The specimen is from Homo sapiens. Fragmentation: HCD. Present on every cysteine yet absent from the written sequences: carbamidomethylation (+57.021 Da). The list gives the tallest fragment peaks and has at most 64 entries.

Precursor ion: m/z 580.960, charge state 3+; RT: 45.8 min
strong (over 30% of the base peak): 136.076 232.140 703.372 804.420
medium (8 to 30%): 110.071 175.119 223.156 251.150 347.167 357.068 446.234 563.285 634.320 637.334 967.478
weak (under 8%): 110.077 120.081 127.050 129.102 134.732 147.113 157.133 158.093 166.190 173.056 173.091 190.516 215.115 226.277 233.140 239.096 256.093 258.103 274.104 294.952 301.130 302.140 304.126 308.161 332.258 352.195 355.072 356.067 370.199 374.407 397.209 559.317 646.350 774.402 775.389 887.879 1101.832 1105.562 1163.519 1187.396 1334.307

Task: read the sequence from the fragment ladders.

The neutral mass is 1739.858 Da for the 3+ precursor at m/z 580.960.

y series, C-terminal residue first, counted from water plus a proton (19.018):
y1 175.119: +156.101 = R
y2 232.140: +57.021 = G
y3 347.167: +115.027 = D
y4 446.234: +99.067 = V
y5 559.317: +113.083 = L/I
y6 646.350: +87.033 = S
y7 703.372: +57.022 = G
y8 804.420: +101.048 = T
y9 967.478: +163.058 = Y
From the last y ion to the intact peptide (MH+): 773.39 = residues left unassigned

b series (read from the N-terminus; start 1.007, a proton):
b2 173.056: +172.049 = maybe D + G; order not shown
b3 274.104: +101.048 = T
b? 637.334: +363.230 = residues left unassigned
b? 774.402: +137.068 = H

Combined: {172.049}T{363.230}HYTGSLVDGR. These steps give only the mass of each gap. L stands for leucine or isoleucine, which have the same mass.

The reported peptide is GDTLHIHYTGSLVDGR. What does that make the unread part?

172.049: GD, 172.048 by calculation
363.230: LHI, 363.227 by calculation
The peptide's calculated mass is 1739.859 Da.

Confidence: 99%
Fragment ions: 232.140 = y_2, 136.076 = imm Y, 703.372 = y_7, 804.420 = y_8, 110.071 = imm H, 251.150 = internal LH, 446.234 = y_4, 223.156 = internal LH-CO, 967.478 = y_9, 347.167 = y_3, 637.334 = b_6, 175.119 = y_1, 352.195 = y_7 2+, 559.317 = y_5, 301.130 = internal HY, 274.104 = b_3, 646.350 = y_6, 774.402 = b_7, 256.093 = b_3-H2O, 158.093 = y_1-NH3, 215.115 = y_2-NH3, 173.056 = b_2